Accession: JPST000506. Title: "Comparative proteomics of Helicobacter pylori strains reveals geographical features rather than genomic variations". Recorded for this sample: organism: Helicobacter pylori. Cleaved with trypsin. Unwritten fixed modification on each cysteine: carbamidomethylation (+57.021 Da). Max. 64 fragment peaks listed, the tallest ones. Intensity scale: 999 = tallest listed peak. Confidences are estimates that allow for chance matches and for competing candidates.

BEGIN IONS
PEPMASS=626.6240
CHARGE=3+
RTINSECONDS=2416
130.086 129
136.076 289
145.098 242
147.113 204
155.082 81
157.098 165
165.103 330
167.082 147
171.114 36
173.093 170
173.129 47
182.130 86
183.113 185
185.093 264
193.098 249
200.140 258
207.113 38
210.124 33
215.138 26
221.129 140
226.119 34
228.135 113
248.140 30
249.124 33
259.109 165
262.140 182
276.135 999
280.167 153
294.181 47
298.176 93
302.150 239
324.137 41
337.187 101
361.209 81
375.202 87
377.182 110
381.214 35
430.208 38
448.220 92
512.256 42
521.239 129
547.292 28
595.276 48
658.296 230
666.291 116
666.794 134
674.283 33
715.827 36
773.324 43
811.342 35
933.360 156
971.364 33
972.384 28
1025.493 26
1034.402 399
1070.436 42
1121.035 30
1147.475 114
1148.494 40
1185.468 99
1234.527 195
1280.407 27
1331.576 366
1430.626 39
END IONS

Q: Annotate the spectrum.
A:
y1 +K 147.113
y2 +D 262.140
y3 +V 361.209
y4 +C 521.239
y5 +H 658.296
y6 +N(+0.98) 773.324
y7 +C 933.360
y8 +T 1034.402
y9 +I 1147.475
y10 +S 1234.527
y11 +P 1331.576
y11++ 666.291
y12 +V 1430.626
y12++ 715.827
b2 +AT 173.093
b4 +FQ 448.220
b5 +V 547.292
y1-NH3 130.086
b2-H2O 155.082
b3-H2O 302.150
b4-H2O 430.208
a2 145.098
internal-PS-CO 157.098
internal-PS-H2O 167.082
internal-PS 185.093
internal-QV-CO 200.140
internal-IT 215.138
internal-TF-CO 221.129
internal-QV 228.135
internal-FQ-CO 248.140
internal-TF 249.124
internal-FQ 276.135
internal-PSI-H2O 280.167
internal-PSI 298.176
internal-FQV 375.202
internal-TFQ 377.182
internal-PSITCN(+0.98) 674.283
y11++ isotope 666.794

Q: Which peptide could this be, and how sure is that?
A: ATFQVPSITCN(+0.98)HCVDK
How sure: confident

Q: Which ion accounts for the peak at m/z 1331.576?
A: The signal at m/z 1331.576 is annotated y11: the last 11 residues (PSITCNHCVDK), charge 1+.

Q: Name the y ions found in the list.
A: y1, y2, y3, y4, y5, y6, y7, y8, y9, y10, y11 and y12.

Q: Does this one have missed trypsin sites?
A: Missed sites: 0.